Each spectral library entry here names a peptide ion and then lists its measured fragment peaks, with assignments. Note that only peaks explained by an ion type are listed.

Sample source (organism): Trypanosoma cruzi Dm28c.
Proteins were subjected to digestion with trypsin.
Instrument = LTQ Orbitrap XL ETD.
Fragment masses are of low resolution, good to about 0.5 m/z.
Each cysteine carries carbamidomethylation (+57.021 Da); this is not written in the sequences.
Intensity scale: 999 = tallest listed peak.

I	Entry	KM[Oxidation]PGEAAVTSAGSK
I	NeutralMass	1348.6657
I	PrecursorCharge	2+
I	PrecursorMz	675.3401
idx | m/z | Relative | assignment
1 | 276.11 | 135 | b2
2 | 356.14 | 104 | b3-NH3
3 | 387.39 | 78 | y9-H2O++
4 | 413.15 | 131 | b4-NH3
5 | 431.26 | 79 | y5-H2O
6 | 550.33 | 109 | y6
7 | 611.38 | 488 | y13++
8 | 613.33 | 110 | b6-NH3
9 | 630.37 | 266 | b6
10 | 631.47 | 123 | b6 M+1
11 | 632.37 | 356 | y7-NH3
12 | 633.30 | 88 | y7-NH3 M+1
13 | 649.14 | 201 | y7
14 | 720.39 | 79 | y8
15 | 791.43 | 113 | y9
16 | 1074.53 | 999 | y12
17 | 1075.52 | 419 | y12 M+1
END
Assignment confidence: 0.99

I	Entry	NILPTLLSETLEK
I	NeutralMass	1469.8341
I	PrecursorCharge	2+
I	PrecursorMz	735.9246
idx | m/z | Relative | assignment
1 | 228.03 | 52 | b2
2 | 323.17 | 36 | b3-H2O
3 | 341.19 | 256 | b3
4 | 490.34 | 43 | y4
5 | 566.02 | 169 | y10++
6 | 619.32 | 36 | y5
7 | 622.47 | 398 | y11++
8 | 652.43 | 96 | b6
9 | 689.24 | 44 | y6-NH3
10 | 706.31 | 149 | y6
11 | 707.32 | 90 | y6 M+1
12 | 765.46 | 60 | b7
13 | 819.49 | 193 | y7
14 | 820.41 | 65 | y7 M+1
15 | 1130.57 | 999 | y10
16 | 1131.57 | 524 | y10 M+1
17 | 1243.63 | 259 | y11
18 | 1244.72 | 185 | y11 M+1
END
Assignment confidence: 0.99

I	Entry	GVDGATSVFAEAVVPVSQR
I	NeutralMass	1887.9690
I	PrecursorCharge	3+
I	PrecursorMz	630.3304
idx | m/z | Relative | assignment
1 | 293.68 | 77 | y5++
2 | 343.39 | 63 | y6++
3 | 489.41 | 60 | y4
4 | 528.41 | 58 | y10++
5 | 553.40 | 149 | b12++
6 | 569.35 | 60 | y5-NH3
7 | 586.35 | 999 | y5
8 | 587.27 | 199 | y5 M+1
9 | 593.94 | 228 | b13-H2O++
10 | 601.97 | 112 | y11++
11 | 602.78 | 159 | b13++
12 | 643.55 | 94 | b14-H2O++
13 | 652.52 | 308 | b14++
14 | 685.45 | 202 | y6
15 | 745.69 | 59 | y14++
16 | 784.46 | 76 | y7
17 | 867.17 | 60 | y17++
18 | 1105.57 | 95 | b12
19 | 1204.50 | 145 | b13
END
Assignment confidence: 0.99

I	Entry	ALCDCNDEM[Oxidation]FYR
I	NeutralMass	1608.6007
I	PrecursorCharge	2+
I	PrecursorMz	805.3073
idx | m/z | Relative | assignment
1 | 338.17 | 72 | y2
2 | 345.14 | 70 | b3
3 | 485.25 | 181 | y3
4 | 486.17 | 49 | y3 M+1
5 | 632.31 | 193 | y4
6 | 713.39 | 999 | y10++
7 | 734.34 | 58 | b6
8 | 743.37 | 41 | y5-H2O
9 | 761.38 | 258 | y5
10 | 762.27 | 105 | y5 M+1
11 | 769.73 | 107 | y11++
12 | 849.29 | 37 | b7
13 | 876.30 | 124 | y6
14 | 877.36 | 54 | y6 M+1
15 | 978.44 | 55 | b8
16 | 990.36 | 192 | y7
17 | 991.39 | 122 | y7 M+1
18 | 1125.38 | 61 | b9
19 | 1150.46 | 218 | y8
20 | 1151.46 | 98 | y8 M+1
21 | 1265.42 | 279 | y9
22 | 1266.39 | 198 | y9 M+1
23 | 1272.41 | 35 | b10
24 | 1425.50 | 78 | y10
25 | 1435.44 | 67 | b11
26 | 1436.54 | 60 | b11 M+1
END
Assignment confidence: 0.99

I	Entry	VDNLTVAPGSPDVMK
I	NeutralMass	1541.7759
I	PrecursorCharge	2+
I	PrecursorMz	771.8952
idx | m/z | Relative | assignment
1 | 329.15 | 27 | b3
2 | 525.25 | 95 | b5-H2O
3 | 543.22 | 52 | b5
4 | 589.35 | 103 | y5
5 | 590.43 | 35 | y5 M+1
6 | 614.35 | 39 | a6
7 | 624.39 | 196 | b6-H2O
8 | 625.37 | 235 | b6-NH3
9 | 626.32 | 49 | b6-NH3 M+1
10 | 642.38 | 112 | b6
11 | 643.38 | 33 | b6 M+1
12 | 695.40 | 188 | b7-H2O
13 | 696.39 | 254 | b7-NH3
14 | 697.39 | 80 | b7-NH3 M+1
15 | 713.43 | 180 | b7
16 | 714.48 | 57 | b7 M+1
17 | 812.40 | 43 | y8-H2O
18 | 830.39 | 999 | y8
19 | 831.42 | 471 | y8 M+1
20 | 883.46 | 32 | y9-H2O
21 | 901.43 | 839 | y9
22 | 902.43 | 363 | y9 M+1
23 | 954.41 | 51 | b10
24 | 1000.53 | 172 | y10
25 | 1001.51 | 80 | y10 M+1
26 | 1101.59 | 128 | y11
27 | 1102.56 | 67 | y11 M+1
END
Assignment confidence: 0.99

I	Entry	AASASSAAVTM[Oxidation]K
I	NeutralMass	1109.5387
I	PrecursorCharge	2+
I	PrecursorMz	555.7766
idx | m/z | Relative | assignment
1 | 212.10 | 179 | b3-H2O
2 | 283.09 | 219 | b4-H2O
3 | 294.15 | 163 | y2
4 | 370.13 | 192 | b5-H2O
5 | 395.18 | 999 | y3
6 | 396.26 | 211 | y3 M+1
7 | 484.73 | 617 | y10++
8 | 494.32 | 660 | y4
9 | 565.30 | 569 | y5
10 | 599.25 | 192 | b8-H2O
11 | 617.28 | 221 | b8
12 | 636.33 | 570 | y6
13 | 698.31 | 277 | b9-H2O
14 | 716.40 | 283 | b9
15 | 723.36 | 659 | y7
16 | 724.42 | 191 | y7 M+1
17 | 810.36 | 784 | y8
18 | 811.32 | 229 | y8 M+1
19 | 881.47 | 179 | y9
20 | 968.36 | 243 | y10
END
Assignment confidence: 0.99